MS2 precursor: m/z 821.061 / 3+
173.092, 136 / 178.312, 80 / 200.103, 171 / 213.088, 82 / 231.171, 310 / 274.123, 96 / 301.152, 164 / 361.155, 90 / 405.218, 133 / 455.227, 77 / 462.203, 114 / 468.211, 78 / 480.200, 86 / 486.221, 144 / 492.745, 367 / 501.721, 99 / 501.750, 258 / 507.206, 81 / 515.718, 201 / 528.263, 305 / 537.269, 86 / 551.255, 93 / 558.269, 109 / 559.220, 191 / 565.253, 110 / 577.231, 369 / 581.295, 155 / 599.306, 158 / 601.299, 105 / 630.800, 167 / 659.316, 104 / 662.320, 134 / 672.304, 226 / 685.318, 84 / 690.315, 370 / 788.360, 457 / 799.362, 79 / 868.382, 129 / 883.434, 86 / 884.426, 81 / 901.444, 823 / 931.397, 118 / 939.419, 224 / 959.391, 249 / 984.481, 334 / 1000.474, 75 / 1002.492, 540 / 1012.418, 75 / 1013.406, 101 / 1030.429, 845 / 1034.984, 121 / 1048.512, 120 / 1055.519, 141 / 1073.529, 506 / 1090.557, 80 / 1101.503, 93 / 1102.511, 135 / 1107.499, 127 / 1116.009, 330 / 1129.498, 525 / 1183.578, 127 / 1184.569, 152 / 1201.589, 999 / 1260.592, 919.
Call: KNWETEITAQPDGGKTENC(cam)AVL
Match confidence: 90%
Modifications: carbamidomethylation on C19 | Formula: C104H165N29O38S | Theoretical neutral mass: 2460.1591 Da | Source protein: Tetranectin (CLEC3B, P05452) | Location: 155-176 | Taxon: Homo sapiens | Observed mass: 2460.161 Da | Stretches of unproven order: K1-E4, P11-D12, G13-N18, C19-A20, V21-L22
Assigned peaks:
173.092	internal TA
200.103	internal AQ
213.088	internal PD
231.171	y(2)
301.152	internal TAQ
455.227	internal PDGGK
492.745	b(8)-H2O++
501.750	b(8)++
528.263	b(9)-H2O++
537.269	b(9)++
558.269	b(4)
601.299	b(10)++
630.800	y(12)++
659.316	b(5)
788.360	b(6)
883.434	b(7)-H2O
884.426	b(7)-NH3
901.444	b(7)
984.481	b(8)-H2O
1000.474	b(18)++
1002.492	b(8)
1048.512	y(10)
1055.519	b(9)-H2O
1073.529	b(9)
1101.503	y(20)-NH3++
1107.499	b(20)-NH3++
1116.009	b(20)++
1183.578	b(10)-H2O
1184.569	b(10)-NH3
1201.589	b(10)
1260.592	y(12)

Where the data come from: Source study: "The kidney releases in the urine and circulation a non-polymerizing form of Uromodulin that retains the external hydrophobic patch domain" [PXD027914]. organism=Homo sapiens. Experimental condition: method: Orbitrap Fusion Lumos, chymotrypsin digest, EThcD. Cleaved with chymotrypsin. MS/MS fragmentation: HCD.